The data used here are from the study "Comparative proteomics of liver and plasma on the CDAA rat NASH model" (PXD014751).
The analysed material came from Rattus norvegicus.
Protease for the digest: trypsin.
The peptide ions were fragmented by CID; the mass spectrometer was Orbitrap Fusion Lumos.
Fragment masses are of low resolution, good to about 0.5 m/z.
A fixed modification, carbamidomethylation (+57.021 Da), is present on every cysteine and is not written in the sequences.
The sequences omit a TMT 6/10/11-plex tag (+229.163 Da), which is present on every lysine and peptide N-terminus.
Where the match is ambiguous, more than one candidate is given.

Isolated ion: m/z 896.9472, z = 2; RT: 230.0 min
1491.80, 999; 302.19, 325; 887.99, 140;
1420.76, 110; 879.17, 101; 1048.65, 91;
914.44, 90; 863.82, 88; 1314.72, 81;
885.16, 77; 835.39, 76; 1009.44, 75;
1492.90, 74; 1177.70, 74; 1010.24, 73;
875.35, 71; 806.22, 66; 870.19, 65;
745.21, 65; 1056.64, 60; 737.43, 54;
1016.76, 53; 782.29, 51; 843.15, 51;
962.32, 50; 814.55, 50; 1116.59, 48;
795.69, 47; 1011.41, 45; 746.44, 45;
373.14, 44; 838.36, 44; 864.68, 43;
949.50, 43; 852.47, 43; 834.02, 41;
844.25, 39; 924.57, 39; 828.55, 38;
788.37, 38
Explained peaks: y(2) at 302.19 | y(3) at 373.14 | y(6) at 745.21 | b(5) at 835.39 | b(6) at 949.50 | b(7) at 1048.65 | b(8) at 1177.70 | b(10) at 1420.76 | b(11) at 1491.80 | parent-H2O^2 at 887.99 | b(11) 13C at 1492.90
Candidate: ISEYINVENEAPW (secure)
Modifications: only the fixed ones
Calculated mass: 1791.8882 Da
Explained intensity: 55%
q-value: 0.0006
Precursor neutral mass: 1791.880 Da
Termini: one end was not made by the enzyme